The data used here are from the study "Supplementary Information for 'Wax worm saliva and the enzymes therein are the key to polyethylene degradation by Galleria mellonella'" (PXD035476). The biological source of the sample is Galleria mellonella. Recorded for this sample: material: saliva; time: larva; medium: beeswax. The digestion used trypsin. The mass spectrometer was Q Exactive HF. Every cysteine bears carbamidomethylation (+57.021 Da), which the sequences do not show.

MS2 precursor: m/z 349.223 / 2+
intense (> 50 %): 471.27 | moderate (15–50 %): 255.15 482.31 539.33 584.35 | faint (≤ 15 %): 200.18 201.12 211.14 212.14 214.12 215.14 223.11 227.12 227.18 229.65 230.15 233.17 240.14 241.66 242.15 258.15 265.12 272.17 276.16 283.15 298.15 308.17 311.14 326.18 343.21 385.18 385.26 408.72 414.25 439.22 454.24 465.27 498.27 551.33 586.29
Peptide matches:
#1 ILGAAPR | 0.99
Formula: C31H56N10O8 | Explained intensity: 67% | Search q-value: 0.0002 | Taxon: Galleria mellonella | Residues the ladder does not order: P6-R7
Annotated peaks:
* 471.27 = y5
* 584.35 = y6
* 255.15 = y2-NH3
* 272.17 = y2
* 414.25 = y4
* 227.18 = b2
* 326.18 = y3-NH3
* 343.21 = y3
* 242.15 = int(LGA)
* 454.24 = y5-NH3
* 240.14 = int(AAP)